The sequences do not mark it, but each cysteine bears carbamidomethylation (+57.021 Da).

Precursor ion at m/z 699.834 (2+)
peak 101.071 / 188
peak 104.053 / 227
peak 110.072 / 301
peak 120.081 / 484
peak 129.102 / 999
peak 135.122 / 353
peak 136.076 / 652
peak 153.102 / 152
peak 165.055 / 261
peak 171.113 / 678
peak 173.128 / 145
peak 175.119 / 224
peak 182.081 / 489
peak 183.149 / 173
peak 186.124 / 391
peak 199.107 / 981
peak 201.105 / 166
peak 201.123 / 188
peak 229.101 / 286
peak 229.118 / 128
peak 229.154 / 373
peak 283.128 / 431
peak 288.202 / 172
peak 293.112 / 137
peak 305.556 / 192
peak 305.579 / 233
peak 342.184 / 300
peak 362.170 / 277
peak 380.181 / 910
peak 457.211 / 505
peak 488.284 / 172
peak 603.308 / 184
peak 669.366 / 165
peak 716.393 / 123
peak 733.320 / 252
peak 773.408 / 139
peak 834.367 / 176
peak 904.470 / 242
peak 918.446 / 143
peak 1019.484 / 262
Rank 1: GKPMLDFETPTY
P(correct): 0.85
Also possible: something unlisted 0.15
Calculated monoisotopic mass: 1397.6537 Da
Explained intensity: 41%
Backbone bonds with an ion: 5 of 11
Specificity: one end was not made by the enzyme
Order not shown by the fragments: G1-K2, P3-E8
Peaks accounted for:
mz,ion
182.08,y1 +Y
283.13,y2 +T
380.18,y3 +P
186.12,b2 +GK
918.45,b8
1019.48,b9 +T
362.17,y3-H2O
342.18,internal PML
457.21,internal PMLD
733.32,internal PMLDFE
104.05,imm M
120.08,imm F
136.08,imm Y

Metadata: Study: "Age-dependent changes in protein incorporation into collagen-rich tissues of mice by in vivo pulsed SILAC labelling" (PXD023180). In terms of species, the sample is from Mus musculus. Sample conditions: treatment: pulsed SILAC heavy lysine diet. The peptides come from proteins digested with trypsin. Ion dissociation was performed by HCD.